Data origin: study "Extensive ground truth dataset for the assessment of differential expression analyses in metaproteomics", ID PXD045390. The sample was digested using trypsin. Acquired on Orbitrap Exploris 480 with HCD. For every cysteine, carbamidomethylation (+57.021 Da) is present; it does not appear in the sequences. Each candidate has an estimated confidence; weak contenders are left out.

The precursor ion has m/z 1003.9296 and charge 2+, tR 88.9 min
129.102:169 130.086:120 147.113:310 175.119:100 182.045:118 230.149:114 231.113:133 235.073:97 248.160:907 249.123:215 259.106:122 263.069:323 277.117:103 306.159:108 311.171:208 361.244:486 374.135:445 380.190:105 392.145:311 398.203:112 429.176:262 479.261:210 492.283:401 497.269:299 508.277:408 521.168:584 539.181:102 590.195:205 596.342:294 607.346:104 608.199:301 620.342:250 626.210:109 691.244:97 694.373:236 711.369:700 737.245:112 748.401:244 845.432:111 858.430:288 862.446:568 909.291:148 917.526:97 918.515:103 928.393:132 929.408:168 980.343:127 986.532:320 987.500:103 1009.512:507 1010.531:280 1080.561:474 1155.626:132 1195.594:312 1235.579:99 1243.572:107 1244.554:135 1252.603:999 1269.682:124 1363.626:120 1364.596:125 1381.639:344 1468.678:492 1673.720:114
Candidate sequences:
#1 EFDM[Oxidation]SEGDAFNQQMITK [very strong, 99%]
Mass error: +2.4 ppm; Matched intensity: 60%; Cleavages seen: 14 of 16; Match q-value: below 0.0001; Measured neutral mass: 2005.845 Da; Order not shown by the fragments: E1-F2, G7-D8
Assignments: 129.102 (y1-H2O), 130.086 (y1-NH3), 147.113 (y1), 230.149 (y2-H2O), 235.073 (internal-M[Oxidation]S), 248.160 (y2), 249.123 (a2), 259.106 (b2-H2O), 263.069 (internal-DM[Oxidation]), 277.117 (b2), 361.244 (y3), 374.135 (b3-H2O), 392.145 (b3), 492.283 (y4), 521.168 (b4-H2O), 539.181 (b4), 608.199 (b5-H2O), 620.342 (y5), 626.210 (b5), 737.245 (b6-H2O), 748.401 (y6), 862.446 (y7), 909.291 (b8-H2O), 1009.512 (y8), 1080.561 (y9), 1235.579 (y11-NH3), 1252.603 (y11), 1363.626 (y12-H2O), 1364.596 (y12-NH3), 1381.639 (y12), 1468.678 (y13)